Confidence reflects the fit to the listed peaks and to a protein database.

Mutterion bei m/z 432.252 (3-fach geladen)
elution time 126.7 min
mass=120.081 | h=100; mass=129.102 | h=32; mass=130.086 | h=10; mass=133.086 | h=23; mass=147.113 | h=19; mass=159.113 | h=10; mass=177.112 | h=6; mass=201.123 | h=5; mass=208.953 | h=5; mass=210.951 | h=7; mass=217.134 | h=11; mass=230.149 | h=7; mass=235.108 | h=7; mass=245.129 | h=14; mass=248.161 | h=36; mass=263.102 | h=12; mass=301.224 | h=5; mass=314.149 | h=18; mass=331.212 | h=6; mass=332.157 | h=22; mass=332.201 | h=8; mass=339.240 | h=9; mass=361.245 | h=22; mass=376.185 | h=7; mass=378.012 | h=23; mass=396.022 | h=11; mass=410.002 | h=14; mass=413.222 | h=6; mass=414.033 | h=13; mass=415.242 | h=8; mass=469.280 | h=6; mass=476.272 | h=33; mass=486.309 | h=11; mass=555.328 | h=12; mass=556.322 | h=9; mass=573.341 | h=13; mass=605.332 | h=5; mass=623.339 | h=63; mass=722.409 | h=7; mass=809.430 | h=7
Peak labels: 147.113 = y1 +K; 248.161 = y2 +T; 361.245 = y3 +L; 476.272 = y4 +D; 623.339 = y5 +F; 722.409 = y6 +V; 339.240 = b3 +KLP; 486.309 = b4 +F; 573.341 = b5 +S; 129.102 = y1-H2O; 130.086 = y1-NH3; 230.149 = y2-H2O; 605.332 = y5-H2O; 469.280 = b4-NH3; 555.328 = b5-H2O; 217.134 = internal PF-CO; 235.108 = internal FS; 245.129 = internal PF; 263.102 = internal FD; 376.185 = internal FDL; 120.081 = imm(F)
Shortlist:
  KLPFSVFDLTK (very strong)
Modifications: none; Molecular formula: C63H99N13O16; Calculated monoisotopic mass: 1293.7333 Da; Explained intensity: 68%; Cleavages seen: 8 of 10; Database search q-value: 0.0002; Organism: Saccharomyces cerevisiae; Order not fixed by the main ion series: K1-P3

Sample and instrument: The sample is from Saccharomyces cerevisiae. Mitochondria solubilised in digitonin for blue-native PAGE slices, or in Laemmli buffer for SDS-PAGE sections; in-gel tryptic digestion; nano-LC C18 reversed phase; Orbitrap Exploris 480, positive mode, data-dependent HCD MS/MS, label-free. Sample details: material: mitochondria. Digestion protease: trypsin. Data were collected on Orbitrap Exploris 480.